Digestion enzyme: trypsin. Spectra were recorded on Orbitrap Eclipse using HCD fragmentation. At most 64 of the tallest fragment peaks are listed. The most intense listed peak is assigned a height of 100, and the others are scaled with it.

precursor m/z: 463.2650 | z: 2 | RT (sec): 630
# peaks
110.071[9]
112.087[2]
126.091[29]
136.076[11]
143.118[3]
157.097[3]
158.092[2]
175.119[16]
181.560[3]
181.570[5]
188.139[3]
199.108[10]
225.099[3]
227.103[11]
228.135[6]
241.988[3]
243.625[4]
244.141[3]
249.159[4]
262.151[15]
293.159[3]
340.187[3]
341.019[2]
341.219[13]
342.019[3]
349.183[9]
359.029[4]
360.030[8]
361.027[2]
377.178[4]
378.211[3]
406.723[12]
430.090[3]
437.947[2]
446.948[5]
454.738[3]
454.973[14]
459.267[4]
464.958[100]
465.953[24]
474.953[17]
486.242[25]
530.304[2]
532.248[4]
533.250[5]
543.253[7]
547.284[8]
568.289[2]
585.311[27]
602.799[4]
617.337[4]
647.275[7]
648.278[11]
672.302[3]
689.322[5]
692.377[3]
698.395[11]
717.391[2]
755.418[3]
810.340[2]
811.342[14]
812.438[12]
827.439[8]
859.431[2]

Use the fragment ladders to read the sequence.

For precursor m/z 463.2650 and charge 2+: neutral mass 924.515 Da.

y fragments, read from the C-terminus, starting with one water and one proton (19.018):
y1 175.119: +156.101 = R
y2 262.151: +87.032 = S
y3 349.183: +87.032 = S
y4 486.242: +137.059 = H
y5 585.311: +99.069 = V
y 755.418: +170.107 = a gap (could be A + V, or G + L/I, in either order)
y 812.438: +57.020 = G
From the last y ion to the whole peptide (MH+): 113.08 = L/I

Result: LG<170.107>VHSSR, incomplete where a mass is shown. I and L are not distinguished.

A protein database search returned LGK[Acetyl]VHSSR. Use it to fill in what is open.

170.107 Da is K[Acetyl], whose residues add up to 170.106.
The peptide's calculated mass is 924.514 Da.

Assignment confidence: high
Ion assignments: [(175.119, "y1"), (262.151, "y2"), (349.183, "y3"), (486.242, "y4"), (243.625, "y4^2"), (585.311, "y5"), (293.159, "y5^2"), (755.418, "y6"), (378.211, "y6^2"), (812.438, "y7"), (406.723, "y7^2"), (341.219, "b3"), (158.092, "y1-NH3"), (244.141, "y2-H2O"), (568.289, "y5-NH3"), (143.118, "a2"), (110.071, "imm(H)"), (112.087, "imm(R-NH3)"), (126.091, "imm(K(ac)-NH3)")]